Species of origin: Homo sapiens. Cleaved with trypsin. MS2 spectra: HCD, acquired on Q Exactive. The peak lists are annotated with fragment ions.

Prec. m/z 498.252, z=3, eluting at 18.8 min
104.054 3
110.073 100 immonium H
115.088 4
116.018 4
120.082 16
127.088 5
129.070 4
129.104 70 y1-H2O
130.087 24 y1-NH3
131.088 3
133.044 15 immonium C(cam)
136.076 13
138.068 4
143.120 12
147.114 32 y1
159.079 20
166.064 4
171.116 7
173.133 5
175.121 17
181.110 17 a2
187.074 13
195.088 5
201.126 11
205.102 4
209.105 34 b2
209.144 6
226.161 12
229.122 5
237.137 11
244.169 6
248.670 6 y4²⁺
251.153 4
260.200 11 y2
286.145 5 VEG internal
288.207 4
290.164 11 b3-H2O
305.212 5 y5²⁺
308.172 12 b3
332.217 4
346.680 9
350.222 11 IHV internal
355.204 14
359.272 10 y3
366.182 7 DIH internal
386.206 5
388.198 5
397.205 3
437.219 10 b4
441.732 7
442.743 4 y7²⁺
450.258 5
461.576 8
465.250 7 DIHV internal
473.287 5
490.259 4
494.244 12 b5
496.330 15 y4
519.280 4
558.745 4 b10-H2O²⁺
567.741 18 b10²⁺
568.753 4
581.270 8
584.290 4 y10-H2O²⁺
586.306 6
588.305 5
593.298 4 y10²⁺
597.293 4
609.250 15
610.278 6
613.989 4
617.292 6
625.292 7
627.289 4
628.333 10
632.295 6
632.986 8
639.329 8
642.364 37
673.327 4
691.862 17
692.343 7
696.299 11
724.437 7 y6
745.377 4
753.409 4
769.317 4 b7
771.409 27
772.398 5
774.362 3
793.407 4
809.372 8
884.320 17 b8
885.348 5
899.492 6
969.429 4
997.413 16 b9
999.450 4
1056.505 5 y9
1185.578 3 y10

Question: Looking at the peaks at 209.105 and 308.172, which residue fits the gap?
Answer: The distance between the peaks is 99.067, which fits the residue mass of valine (V), 99.068.

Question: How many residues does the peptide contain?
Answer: 13 residues in total.

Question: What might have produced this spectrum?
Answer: HAVEGDC(+57.02)DIHVLK (0.99)

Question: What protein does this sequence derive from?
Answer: Alpha-2-HS-glycoprotein (AHSG, P12763, Bos taurus), residues 108 to 120.

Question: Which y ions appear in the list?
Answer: y1, y2, y3, y4, y5, y6, y7, y9 and y10.